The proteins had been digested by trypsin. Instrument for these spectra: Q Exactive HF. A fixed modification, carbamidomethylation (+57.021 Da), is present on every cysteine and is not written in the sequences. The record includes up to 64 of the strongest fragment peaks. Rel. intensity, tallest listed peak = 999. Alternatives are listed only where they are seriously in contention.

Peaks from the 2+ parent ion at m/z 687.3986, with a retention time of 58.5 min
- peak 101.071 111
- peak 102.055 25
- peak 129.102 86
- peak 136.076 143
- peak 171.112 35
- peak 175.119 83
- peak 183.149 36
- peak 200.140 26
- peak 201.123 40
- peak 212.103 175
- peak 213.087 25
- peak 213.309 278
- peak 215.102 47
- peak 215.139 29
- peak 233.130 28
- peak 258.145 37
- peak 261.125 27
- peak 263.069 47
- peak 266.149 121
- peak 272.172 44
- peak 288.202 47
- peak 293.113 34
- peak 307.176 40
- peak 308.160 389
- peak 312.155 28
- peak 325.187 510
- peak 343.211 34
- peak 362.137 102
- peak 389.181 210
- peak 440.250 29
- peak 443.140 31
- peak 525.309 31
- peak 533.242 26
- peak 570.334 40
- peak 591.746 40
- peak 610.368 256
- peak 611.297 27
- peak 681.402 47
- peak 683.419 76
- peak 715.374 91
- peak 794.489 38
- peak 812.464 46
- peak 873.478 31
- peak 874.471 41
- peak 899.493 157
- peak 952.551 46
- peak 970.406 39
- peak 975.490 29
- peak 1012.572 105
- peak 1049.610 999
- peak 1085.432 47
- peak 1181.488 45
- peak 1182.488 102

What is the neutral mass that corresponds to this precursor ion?
1372.783 Da, the result of (m/z minus 1.00728) times 2.

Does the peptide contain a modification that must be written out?
Negative.

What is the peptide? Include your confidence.
NPIPSALAPAPVAR
Confidence: 0.99

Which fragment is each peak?
ion	m/z
y11	1049.61
b3	325.19
b3-NH3	308.16
y6	610.37
b2	212.10
PAP internal	266.15
y1	175.12
y7	681.40
y10	952.55
b3-H2O	307.18
y8	794.49
VA internal	171.11
y11 2+	525.31
PSALA internal	440.25

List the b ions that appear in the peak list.
b2 and b3.

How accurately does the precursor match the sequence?
That is an error of 0.0 ppm, since the calculated m/z is 687.3986.

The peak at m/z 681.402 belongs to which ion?
At m/z 681.402 the ion is y7, which denotes the last 7 residues (APAPVAR), charge 1+.

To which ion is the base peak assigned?
Peak m/z 1049.610 -> y11: the last 11 residues (PSALAPAPVAR), charge 1+.